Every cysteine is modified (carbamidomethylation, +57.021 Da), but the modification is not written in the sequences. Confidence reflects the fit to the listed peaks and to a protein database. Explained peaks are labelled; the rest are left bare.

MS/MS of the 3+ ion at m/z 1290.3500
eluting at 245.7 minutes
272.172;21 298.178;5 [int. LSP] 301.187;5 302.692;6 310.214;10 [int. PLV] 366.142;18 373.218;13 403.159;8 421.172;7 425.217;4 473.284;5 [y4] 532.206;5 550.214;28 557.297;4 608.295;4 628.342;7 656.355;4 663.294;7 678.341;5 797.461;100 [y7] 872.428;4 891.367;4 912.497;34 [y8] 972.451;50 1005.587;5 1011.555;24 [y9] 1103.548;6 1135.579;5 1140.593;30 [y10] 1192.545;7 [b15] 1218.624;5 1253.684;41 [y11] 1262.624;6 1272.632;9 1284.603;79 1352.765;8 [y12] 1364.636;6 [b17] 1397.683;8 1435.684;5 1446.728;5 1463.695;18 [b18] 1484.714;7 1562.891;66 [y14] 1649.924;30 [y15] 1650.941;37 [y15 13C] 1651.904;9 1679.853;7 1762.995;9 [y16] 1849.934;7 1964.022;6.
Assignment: GLGGGYGGASGMGGITAVTVNQSLLSPLVLEVDPNIQAVR with an M+1 precursor (75%) or GLGGGYGGASGMGGITAVTVN(deam)QSLLSPLVLEVDPNIQAVR (5%) or GLGGGYGGASGMGGITAVTVNQ(deam)SLLSPLVLEVDPNIQAVR (5%)
Protein: Keratin, type II cytoskeletal 8 (KRT8, P05787); Organism: Homo sapiens; Neutral mass: 3868.028 Da (M+1 peak)

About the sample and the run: In terms of species, the sample is from Homo sapiens. Recorded for this sample: strain: OVISE; material: cultured cells; genotype: ARID1A mutant with tet-inducible wild-type ARID1A; treatment: vehicle (DMSO); time: 96 h; medium: RPMI 1640 with 10% fetal calf serum. Fragmentation method: HCD.